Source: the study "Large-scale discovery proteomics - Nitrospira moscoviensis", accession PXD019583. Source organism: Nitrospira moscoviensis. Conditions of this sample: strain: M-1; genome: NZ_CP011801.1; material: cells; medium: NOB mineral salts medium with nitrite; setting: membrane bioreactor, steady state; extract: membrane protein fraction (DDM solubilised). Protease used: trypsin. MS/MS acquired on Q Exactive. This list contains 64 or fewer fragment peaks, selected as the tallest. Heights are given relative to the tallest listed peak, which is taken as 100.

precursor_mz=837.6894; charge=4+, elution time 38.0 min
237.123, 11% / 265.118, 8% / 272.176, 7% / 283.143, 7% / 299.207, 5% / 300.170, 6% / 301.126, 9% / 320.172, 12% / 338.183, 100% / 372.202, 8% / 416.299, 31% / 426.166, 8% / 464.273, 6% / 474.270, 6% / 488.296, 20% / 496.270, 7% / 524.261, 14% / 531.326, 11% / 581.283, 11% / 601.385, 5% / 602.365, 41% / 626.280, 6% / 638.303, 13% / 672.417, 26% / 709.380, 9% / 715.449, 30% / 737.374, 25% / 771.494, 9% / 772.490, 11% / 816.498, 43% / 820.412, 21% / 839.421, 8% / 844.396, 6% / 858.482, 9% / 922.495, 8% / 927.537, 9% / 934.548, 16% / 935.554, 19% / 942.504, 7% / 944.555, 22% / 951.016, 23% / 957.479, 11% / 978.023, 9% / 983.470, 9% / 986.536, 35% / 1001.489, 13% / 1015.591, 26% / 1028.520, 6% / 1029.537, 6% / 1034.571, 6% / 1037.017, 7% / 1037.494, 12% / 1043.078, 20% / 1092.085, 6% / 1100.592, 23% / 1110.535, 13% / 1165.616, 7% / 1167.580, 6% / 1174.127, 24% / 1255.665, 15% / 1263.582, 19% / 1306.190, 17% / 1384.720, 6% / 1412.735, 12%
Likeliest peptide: SHLWGGVTYFDIAGERPGEFIAQTLADRLK [99%]
Modifications: none; Chemical formula: C153H231N41O44; Theoretical neutral mass: 3346.7099 Da; Mass error: +5.6 ppm; Bonds covered: 19 of 29; Protein match: Lipoprotein (NITMOv2_0584, A0A0K2G7W4); Protein positions: 68-97
Fragment assignments: 416.30 [y(3)], 531.33 [y(4)], 602.37 [y(5)], 715.45 [y(6)], 816.50 [y(7)], 944.56 [y(8)], 1015.59 [y(9)], 951.02 [y(17)++], 986.54 [y(18)++], 1043.08 [y(19)++], 1100.59 [y(20)++], 1174.13 [y(21)++], 1255.67 [y(22)++], 1306.19 [y(23)++], 1412.74 [y(26)++], 338.18 [b(3)], 524.26 [b(4)], 581.28 [b(5)], 638.30 [b(6)], 737.37 [b(7)], 1001.49 [b(9)], 1263.58 [b(11)], 1110.54 [b(20)++], 927.54 [y(8)-NH3], 464.27 [y(8)-NH3++], 942.50 [y(17)-NH3++], 978.02 [y(18)-NH3++], 1034.57 [y(19)-NH3++], 1092.09 [y(20)-NH3++], 1165.62 [y(21)-NH3++], 320.17 [b(3)-H2O], 820.41 [b(8)-H2O], 983.47 [b(9)-H2O], 496.27 [a(4)], 709.38 [a(7)], 237.12 [int. TY-CO], 265.12 [int. TY], 272.18 [int. LW-CO], 300.17 [int. LW], 426.17 [int. YFD]